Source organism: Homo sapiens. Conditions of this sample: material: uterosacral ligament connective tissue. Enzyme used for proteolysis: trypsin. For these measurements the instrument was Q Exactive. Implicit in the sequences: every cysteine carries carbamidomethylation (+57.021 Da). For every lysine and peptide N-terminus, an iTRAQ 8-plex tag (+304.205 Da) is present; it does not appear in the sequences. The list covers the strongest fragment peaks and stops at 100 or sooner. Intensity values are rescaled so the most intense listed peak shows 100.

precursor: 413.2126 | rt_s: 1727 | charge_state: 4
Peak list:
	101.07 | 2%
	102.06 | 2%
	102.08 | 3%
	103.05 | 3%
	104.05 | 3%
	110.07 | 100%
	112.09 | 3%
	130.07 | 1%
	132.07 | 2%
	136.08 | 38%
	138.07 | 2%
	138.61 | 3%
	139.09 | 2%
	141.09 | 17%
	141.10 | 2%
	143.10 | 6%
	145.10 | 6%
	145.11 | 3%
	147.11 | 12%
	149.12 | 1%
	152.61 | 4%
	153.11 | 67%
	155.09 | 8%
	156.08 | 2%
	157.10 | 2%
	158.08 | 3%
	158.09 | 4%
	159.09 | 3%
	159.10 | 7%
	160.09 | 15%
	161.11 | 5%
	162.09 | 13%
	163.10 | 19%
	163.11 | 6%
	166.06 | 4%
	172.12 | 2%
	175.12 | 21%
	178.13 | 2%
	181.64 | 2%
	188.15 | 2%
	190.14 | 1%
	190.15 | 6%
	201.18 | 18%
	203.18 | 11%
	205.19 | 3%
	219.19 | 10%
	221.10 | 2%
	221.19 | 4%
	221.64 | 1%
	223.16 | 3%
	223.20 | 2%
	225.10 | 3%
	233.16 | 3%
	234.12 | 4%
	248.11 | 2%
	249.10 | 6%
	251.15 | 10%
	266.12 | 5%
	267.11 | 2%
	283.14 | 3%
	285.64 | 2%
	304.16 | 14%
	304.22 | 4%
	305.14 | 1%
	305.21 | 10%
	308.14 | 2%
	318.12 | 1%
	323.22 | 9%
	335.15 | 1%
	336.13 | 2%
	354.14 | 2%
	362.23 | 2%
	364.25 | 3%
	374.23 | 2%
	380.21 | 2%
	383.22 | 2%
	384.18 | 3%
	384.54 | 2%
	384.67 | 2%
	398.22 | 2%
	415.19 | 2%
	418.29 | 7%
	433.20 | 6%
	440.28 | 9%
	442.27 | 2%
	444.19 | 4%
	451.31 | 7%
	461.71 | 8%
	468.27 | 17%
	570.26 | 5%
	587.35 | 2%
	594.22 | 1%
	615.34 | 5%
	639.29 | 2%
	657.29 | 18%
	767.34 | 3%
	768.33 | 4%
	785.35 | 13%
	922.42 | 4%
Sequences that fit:
1. YFLHQSHEER	0.99
PTMs: only the fixed ones
Monoisotopic mass: 1648.8265 Da
Precursor error: -3.1 ppm
Fragment matches: 101.07 = Imm-Q, 102.06 = Imm-E, 110.07 = Imm-H, 112.09 = Imm-R-NH3, 136.08 = Imm-Y, 158.09 = y1-NH3, 175.12 = y1, 223.16 = int LH-CO, 225.10 = int SH, 249.10 = int HE-H2O, 251.15 = int LH, 266.12 = int HQ, 267.11 = int HE, 285.64 = y4²⁺, 304.16 = y2, 308.14 = y7³⁺, 336.13 = int SHE-H2O, 354.14 = int SHE, 384.18 = y6-H2O²⁺, 384.67 = y6-NH3²⁺, 415.19 = y3-H2O, 433.20 = y3, 440.28 = a1, 461.71 = y7²⁺, 468.27 = b1, 570.26 = y4, 587.35 = a2, 615.34 = b2, 639.29 = y5-H2O, 657.29 = y5, 767.34 = y6-H2O, 768.33 = y6-NH3, 785.35 = y6, 922.42 = y7